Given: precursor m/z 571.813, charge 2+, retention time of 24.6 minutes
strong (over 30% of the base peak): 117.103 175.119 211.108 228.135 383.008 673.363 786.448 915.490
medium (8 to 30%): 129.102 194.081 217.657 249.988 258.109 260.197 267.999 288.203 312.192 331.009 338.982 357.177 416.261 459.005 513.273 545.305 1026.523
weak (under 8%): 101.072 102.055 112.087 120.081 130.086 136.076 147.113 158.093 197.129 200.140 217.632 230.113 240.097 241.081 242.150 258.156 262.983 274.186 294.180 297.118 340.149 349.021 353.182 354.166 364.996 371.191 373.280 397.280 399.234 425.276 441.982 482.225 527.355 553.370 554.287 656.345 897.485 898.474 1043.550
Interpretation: VQELQEQLR
ID confidence: near certain
PTMs: none; Chemical formula: C48H83N15O17; Share of listed intensity explained: 60%; Bond coverage: 8 of 8; Species: Homo sapiens; Observed mass: 1141.611 Da; Order taken from the database: none
Peak identities: 175.119 y1, 288.203 y2, 416.261 y3, 545.305 y4, 673.363 y5, 786.448 y6, 915.490 y7, 1043.550 y8, 228.135 b2, 357.177 b3, 158.093 y1-NH3, 399.234 y3-NH3, 897.485 y7-H2O, 1026.523 y8-NH3, 513.273 y8-H2O^2, 211.108 b2-NH3, 340.149 b3-NH3, 200.140 a2, 230.113 int QE-CO, 240.097 int QE-H2O, 242.150 int LQ, 258.109 int QE, 353.182 int QEL-H2O, 371.191 int QEL, 101.072 immonium Q, 102.055 immonium E, 112.087 immonium R-NH3

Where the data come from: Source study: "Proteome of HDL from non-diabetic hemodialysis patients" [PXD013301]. Organism of origin: Homo sapiens. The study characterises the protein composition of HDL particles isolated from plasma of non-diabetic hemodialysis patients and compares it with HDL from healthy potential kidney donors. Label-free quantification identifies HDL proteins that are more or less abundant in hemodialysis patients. Experimental condition: material: HDL from plasma; clinical group: healthy control (potential kidney donor). The proteins were cleaved with trypsin. Source instrument: Q Exactive.